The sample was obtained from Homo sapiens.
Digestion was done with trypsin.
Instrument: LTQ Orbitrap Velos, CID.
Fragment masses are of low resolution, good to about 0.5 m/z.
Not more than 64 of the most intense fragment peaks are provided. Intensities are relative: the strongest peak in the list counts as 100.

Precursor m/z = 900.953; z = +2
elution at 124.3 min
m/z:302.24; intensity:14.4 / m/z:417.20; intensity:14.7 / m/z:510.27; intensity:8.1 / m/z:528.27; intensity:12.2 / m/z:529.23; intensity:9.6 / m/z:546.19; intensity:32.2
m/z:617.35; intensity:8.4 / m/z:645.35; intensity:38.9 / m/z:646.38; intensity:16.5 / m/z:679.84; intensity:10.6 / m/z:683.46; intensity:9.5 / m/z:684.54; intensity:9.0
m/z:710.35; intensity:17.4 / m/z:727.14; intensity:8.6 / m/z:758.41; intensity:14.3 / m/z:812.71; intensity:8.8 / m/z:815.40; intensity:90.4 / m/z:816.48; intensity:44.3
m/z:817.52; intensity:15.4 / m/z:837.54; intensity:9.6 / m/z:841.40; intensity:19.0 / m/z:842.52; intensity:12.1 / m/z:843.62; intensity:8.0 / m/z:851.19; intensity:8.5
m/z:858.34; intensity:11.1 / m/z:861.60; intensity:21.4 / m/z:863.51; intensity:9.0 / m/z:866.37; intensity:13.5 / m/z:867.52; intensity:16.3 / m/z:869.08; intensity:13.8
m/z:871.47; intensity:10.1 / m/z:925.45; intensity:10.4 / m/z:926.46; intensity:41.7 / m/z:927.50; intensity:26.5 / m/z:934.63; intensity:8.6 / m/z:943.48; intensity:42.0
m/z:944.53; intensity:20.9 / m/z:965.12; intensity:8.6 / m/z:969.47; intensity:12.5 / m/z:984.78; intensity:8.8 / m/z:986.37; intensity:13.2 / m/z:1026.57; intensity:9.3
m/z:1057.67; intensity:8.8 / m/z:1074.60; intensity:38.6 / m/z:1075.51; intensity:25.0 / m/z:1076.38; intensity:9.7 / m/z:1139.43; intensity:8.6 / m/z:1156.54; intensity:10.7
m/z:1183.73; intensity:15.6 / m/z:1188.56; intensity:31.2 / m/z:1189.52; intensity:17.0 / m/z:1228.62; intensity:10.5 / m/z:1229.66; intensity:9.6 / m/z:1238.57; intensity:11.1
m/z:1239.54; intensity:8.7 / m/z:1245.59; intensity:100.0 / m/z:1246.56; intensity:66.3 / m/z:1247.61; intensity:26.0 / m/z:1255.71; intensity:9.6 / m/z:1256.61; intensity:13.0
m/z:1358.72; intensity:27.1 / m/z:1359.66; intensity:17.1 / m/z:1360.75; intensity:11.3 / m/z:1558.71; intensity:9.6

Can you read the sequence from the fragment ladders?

The 2+ precursor at m/z 900.953 corresponds to a neutral mass of 1799.891 Da.

y series, read from the C-terminus, starting from water plus a proton (19.018):
y2 302.24: +283.22 = a gap that may be P + W (this step gives no order)
y3 417.20: +114.96 = D
y4 546.19: +128.99 = E
y5 645.35: +99.16 = V
y6 758.41: +113.06 = L/I
y7 815.40: +56.99 = G
y8 943.48: +128.08 = K/Q
y9 1074.60: +131.12 = M
y10 1188.56: +113.96 = N
y11 1245.59: +57.03 = G
y12 1358.72: +113.13 = L/I
y14 1558.71: +199.99 = a gap that may be A + E, or L/I + S, or T + V (this step gives no order)
End of the y ladder to MH+: 242.19 = a gap that may be E + L/I, or K/Q + N (this step gives no order)

Take a proton (1.007) as the start and read the b series from the N-terminus:
b(n) 858.34: +857.33 = an unresolved gap
b(n) 986.37: +128.03 = K/Q
b(n) 1156.54: +170.17 = a gap that may be A + V, or G + L/I (this step gives no order)
b(n) 1255.71: +99.17 = V

Sequence with mass gaps: {242.19}{199.99}LGNM(K/Q)GLVED{283.22}. L stands for leucine or isoleucine, which have the same mass.

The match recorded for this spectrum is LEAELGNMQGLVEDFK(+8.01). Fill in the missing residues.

- LE: calculated 242.127, observed 242.19
- AE: calculated 200.080, observed 199.99
- FK(+8.01): calculated 283.178, observed 283.22
Calculated mass 1799.885 Da; observed 1799.891 Da.

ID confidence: almost certain, 99%
Peak annotations: 302.24 y2, 417.20 y3, 528.27 a5 or y4-H2O, 546.19 y4, 645.35 y5, 646.38 y5 M+1, 679.84 y12(2+), 710.35 b7-NH3, 758.41 y6, 815.40 y7, 816.48 y7 M+1, 841.40 b8-NH3, 842.52 b8-NH3 M+1, 858.34 b8, 925.45 y8-H2O, 926.46 y8-NH3, 927.50 y8-NH3 M+1, 943.48 y8, 944.53 y8 M+1, 969.47 b9-NH3, 986.37 b9, 1074.60 y9, 1075.51 y9 M+1, 1139.43 b11-NH3, 1156.54 b11, 1188.56 y10, 1189.52 y10 M+1, 1238.57 b12-NH3, 1239.54 b12-NH3 M+1, 1245.59 y11, 1246.56 y11 M+1, 1255.71 b12, 1358.72 y12, 1359.66 y12 M+1, 1558.71 y14